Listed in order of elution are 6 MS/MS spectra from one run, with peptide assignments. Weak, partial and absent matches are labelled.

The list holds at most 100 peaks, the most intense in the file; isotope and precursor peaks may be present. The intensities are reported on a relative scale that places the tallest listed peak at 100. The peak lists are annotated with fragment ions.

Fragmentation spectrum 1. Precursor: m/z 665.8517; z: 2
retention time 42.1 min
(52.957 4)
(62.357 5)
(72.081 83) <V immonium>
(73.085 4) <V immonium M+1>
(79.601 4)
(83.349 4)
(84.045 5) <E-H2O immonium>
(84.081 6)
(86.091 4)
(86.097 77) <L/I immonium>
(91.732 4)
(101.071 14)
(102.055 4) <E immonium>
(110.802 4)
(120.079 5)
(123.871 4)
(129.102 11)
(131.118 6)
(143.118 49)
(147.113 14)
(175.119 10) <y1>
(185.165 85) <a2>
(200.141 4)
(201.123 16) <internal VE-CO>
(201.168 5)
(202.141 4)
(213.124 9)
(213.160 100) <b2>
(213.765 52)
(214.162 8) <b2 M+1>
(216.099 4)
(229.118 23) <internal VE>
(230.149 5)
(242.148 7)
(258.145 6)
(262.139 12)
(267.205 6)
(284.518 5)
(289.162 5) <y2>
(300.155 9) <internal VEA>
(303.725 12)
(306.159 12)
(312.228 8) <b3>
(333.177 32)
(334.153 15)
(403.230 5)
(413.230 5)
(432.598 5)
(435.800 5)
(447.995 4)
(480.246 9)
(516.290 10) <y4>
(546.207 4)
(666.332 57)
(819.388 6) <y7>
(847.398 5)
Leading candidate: VLVEASTDNINR
P(correct): 98%
Calculated mass: 1329.6888 Da
Matched intensity: 51%
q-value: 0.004

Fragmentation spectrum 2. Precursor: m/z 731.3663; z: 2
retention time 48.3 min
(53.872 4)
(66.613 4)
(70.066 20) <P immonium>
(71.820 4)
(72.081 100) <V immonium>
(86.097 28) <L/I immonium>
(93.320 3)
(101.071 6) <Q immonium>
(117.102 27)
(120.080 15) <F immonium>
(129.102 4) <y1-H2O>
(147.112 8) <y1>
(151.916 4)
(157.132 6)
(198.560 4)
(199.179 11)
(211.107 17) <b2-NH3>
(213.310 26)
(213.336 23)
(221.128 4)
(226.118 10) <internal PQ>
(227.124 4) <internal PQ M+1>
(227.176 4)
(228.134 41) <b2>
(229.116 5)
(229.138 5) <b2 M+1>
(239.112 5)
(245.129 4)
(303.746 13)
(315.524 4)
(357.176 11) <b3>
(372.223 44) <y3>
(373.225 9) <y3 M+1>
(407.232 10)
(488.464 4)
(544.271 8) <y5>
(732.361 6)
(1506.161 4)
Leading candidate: VQEAFETLGDPQK
P(correct): 70%

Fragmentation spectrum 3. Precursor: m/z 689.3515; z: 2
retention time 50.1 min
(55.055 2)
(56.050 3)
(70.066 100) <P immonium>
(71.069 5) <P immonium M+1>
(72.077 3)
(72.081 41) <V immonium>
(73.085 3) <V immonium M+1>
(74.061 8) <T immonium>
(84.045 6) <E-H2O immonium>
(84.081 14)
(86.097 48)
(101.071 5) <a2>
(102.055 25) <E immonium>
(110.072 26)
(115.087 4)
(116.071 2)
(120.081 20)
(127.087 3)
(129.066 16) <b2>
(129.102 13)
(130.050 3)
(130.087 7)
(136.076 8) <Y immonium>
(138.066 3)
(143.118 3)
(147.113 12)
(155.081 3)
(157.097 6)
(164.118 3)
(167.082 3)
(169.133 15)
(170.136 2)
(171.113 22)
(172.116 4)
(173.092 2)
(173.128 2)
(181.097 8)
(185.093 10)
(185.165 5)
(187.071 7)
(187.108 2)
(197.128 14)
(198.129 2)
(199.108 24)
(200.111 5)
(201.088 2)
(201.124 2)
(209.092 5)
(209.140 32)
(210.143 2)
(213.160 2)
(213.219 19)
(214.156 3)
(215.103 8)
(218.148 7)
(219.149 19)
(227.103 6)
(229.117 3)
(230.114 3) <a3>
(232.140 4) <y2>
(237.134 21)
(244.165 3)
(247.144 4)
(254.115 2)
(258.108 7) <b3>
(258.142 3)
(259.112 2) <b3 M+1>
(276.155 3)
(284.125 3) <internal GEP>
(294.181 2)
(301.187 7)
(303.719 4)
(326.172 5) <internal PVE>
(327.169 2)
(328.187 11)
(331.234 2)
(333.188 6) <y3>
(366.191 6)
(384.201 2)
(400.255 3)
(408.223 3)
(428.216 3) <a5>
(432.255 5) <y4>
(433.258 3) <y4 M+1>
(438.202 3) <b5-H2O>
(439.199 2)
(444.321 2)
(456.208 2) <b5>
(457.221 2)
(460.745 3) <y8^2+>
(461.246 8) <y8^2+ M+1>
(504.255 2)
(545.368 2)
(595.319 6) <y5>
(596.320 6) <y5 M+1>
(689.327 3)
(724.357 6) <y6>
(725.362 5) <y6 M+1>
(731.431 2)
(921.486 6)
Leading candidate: AGEPTPVEYVTGR picked at isotope +2
P(correct): 95%
Calculated mass: 1374.6779 Da
Matched intensity: 37%
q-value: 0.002

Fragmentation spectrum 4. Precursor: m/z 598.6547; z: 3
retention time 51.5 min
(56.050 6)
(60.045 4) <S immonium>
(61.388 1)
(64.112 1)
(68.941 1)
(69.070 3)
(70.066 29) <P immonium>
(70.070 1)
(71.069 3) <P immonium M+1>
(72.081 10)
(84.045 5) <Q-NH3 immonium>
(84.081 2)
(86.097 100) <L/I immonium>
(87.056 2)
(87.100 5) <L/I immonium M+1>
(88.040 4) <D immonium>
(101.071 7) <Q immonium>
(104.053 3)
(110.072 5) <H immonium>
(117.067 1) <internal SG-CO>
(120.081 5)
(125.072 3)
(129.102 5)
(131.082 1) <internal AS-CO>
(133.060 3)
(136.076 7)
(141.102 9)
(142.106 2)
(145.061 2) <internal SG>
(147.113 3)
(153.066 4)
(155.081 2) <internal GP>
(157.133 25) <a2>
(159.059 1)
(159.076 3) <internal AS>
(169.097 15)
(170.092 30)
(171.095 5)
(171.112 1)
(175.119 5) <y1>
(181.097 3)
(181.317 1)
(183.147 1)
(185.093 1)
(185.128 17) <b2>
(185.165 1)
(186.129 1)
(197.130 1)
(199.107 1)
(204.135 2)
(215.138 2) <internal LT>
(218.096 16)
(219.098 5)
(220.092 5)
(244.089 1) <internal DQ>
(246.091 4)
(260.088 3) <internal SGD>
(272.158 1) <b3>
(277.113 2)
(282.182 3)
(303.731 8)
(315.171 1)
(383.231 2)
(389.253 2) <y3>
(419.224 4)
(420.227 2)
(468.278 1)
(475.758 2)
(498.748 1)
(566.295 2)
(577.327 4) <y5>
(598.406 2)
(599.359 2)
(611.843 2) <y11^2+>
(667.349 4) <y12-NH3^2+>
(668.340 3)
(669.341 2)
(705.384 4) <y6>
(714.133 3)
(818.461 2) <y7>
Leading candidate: IASGDQGPLHLQTSLTR
P(correct): 75%

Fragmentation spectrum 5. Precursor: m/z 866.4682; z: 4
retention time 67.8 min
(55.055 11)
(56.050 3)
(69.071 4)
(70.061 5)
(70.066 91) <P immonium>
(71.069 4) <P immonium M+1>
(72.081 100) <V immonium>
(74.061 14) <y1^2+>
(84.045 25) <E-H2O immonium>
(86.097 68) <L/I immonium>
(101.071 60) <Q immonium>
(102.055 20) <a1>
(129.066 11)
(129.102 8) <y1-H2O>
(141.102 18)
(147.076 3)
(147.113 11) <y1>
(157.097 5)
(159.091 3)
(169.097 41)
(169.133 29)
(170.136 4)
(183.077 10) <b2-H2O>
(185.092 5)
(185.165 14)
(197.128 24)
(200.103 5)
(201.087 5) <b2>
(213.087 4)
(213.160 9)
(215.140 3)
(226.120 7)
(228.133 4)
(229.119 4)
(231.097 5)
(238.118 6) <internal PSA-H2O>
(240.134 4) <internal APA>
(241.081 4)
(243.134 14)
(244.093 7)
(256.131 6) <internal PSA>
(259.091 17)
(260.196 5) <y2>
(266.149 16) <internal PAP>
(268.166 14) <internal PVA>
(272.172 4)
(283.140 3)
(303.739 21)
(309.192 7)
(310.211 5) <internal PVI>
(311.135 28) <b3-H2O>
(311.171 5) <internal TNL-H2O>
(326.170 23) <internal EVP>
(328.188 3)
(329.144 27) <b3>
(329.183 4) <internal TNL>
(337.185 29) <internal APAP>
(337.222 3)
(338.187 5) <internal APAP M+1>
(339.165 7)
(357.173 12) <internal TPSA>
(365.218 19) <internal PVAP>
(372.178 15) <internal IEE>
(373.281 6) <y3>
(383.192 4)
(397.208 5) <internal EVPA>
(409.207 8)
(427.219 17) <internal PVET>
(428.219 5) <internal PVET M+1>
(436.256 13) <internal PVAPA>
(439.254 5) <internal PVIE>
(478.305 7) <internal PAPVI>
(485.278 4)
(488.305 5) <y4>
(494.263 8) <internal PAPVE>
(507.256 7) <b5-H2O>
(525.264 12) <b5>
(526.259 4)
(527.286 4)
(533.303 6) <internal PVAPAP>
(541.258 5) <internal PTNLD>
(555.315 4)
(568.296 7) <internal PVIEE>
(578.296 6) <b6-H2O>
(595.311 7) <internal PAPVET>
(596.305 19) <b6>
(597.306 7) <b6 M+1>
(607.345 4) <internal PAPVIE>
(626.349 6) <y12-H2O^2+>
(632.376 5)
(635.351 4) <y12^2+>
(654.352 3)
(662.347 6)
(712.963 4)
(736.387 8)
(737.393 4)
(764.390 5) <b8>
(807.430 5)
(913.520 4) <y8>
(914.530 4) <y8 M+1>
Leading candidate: EAQPVAPAPVIEEVPAPAPVETPSATPTNLDLIK picked at isotope +1
P(correct): 90%
Calculated mass: 3460.8341 Da
Matched intensity: 68%
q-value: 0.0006

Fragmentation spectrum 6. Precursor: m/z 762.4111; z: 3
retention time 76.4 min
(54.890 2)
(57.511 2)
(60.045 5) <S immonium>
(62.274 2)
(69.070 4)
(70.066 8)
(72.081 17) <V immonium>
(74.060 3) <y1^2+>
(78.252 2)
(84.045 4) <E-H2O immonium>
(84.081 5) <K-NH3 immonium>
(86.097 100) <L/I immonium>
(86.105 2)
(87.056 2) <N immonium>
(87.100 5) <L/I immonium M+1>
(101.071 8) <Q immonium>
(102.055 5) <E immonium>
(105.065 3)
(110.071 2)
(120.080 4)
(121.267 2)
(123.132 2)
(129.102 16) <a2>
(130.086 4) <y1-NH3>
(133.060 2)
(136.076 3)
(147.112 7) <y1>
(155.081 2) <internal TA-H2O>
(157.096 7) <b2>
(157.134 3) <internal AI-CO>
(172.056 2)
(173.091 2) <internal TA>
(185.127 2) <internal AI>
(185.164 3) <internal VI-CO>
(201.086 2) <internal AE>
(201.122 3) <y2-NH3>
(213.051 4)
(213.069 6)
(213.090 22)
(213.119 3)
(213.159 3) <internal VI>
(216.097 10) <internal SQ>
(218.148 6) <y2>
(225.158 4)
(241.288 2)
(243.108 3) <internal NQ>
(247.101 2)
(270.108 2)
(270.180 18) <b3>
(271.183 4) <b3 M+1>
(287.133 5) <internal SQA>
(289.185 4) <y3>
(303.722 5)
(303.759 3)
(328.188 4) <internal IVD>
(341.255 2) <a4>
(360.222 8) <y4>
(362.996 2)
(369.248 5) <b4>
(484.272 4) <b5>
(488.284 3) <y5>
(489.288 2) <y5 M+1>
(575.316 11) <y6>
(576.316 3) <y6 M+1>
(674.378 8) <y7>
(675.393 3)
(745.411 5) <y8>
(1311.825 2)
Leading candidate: GVIVDINQTAEAISQAVSQAAAK picked at isotope +1
P(correct): 98%
Calculated mass: 2283.2070 Da
Matched intensity: 76%
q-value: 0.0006

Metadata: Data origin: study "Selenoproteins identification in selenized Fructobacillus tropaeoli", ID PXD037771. Sample species: Fructobacillus tropaeoli. Conditions of this sample: strain: CRL 2034; material: cell-free extract; medium: MRSf; time: 24 h growth; extract: size-exclusion chromatography selenium peak fraction, trypsin digest. For digestion, trypsin was used. The peptide ions were fragmented by HCD; the mass spectrometer was Q Exactive HF.